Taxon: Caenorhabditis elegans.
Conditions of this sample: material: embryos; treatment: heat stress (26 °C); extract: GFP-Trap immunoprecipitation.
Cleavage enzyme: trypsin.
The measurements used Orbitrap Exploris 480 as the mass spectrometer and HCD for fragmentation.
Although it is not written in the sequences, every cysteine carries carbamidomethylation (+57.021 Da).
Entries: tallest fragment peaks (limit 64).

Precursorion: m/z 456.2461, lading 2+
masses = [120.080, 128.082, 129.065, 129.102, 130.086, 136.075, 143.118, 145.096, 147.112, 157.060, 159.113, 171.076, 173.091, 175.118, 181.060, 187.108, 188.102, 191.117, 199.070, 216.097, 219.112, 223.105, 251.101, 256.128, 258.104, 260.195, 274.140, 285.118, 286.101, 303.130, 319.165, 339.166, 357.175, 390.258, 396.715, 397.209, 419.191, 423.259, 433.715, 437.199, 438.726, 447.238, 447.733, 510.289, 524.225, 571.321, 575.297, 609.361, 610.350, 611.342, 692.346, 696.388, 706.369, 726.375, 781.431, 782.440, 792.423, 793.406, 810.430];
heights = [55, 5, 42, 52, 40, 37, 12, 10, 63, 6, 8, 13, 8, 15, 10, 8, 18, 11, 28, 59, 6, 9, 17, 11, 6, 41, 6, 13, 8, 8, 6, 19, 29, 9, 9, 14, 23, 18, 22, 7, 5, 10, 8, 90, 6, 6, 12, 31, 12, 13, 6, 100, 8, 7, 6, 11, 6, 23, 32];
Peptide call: TNSVSYIK
Probability: 0.99
Modifications: none
Formula: C40H66N10O14
Theoretical neutral mass: 910.4760 Da
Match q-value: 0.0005
From protein: BCAS3 WD40 domain-containing protein (CELE_F56C9.10, A0A486WY26)
Neutral mass: 910.478 Da
Residues the ladder does not order: none
Peak assignments: y6 (696.388), y4 (510.289), y1 (147.112), b2 (216.097), y1-H2O (129.102), y2 (260.195), y1-NH3 (130.086), imm(Y) (136.075), y7 (810.430), y5 (609.361), b2-NH3 (199.070), y7-NH3 (793.406), y3 (423.259), a2 (188.102), int SY (251.101), y7-NH3(2+) (397.209), b3-H2O (285.118), int SVS-H2O (256.128), parent-H2O(2+) (447.238), y7-H2O(2+) (396.715), int SY-CO (223.105), int SV-CO (159.113), int SV (187.108), b3-NH3 (286.101), parent-NH3(2+) (447.733), b3 (303.130), int SVSY (437.199), int SVS (274.140), y7-H2O (792.423)